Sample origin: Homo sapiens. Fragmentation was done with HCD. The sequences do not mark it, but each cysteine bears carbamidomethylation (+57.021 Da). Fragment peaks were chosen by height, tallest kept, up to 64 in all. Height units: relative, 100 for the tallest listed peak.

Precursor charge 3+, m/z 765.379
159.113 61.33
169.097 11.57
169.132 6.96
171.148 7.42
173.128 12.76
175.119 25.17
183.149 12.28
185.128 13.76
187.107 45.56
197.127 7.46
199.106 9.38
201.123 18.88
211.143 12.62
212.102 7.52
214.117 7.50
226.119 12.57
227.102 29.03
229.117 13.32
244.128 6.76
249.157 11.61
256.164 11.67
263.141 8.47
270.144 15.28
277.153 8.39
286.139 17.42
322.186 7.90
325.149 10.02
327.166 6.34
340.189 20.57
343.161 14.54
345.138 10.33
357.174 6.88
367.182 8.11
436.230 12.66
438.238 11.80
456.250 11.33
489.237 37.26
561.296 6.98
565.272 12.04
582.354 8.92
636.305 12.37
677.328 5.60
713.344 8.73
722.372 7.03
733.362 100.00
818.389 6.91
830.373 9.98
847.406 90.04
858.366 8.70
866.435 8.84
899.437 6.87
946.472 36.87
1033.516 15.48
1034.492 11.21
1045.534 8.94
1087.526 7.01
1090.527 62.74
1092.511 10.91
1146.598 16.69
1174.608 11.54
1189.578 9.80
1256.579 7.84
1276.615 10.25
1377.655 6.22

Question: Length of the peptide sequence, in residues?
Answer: A total of 23 residues.

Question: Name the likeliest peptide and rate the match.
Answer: SVSSLAEGSVTSVGSVNPAENFR
ID confidence: confident

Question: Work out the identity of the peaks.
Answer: 733.36: y6, 847.41: y7, 1090.53: y10, 159.11: a2, 187.11: b2, 946.47: y8, 175.12: y1, 201.12: internal SL, 1033.52: y9, 343.16: b4-H2O, 185.13: internal LA, 173.13: internal SL-CO, 436.23: y3, 226.12: internal GSV-H2O, 636.31: y5, 565.27: y4, 169.10: b2-H2O, 456.25: b5-H2O, 345.14: internal AEGS, 1276.62: y12, 830.37: y7-NH3, 1189.58: y11, 713.34: b8-H2O, 367.18: y6^2+, 322.19: y2, 212.10: internal NP, 214.12: internal VN, 1087.53: b12-H2O, 818.39: b9, 899.44: b10-H2O, 244.13: internal GSV

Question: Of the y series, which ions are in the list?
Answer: y1, y2, y3, y4, y5, y6, y7, y8, y9, y10, y11 and y12.

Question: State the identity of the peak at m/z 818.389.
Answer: Ion: b9. m/z: 818.389. Corresponds to the first 9 residues (SVSSLAEGS), charge 1+.

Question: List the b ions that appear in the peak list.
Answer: b2 and b9.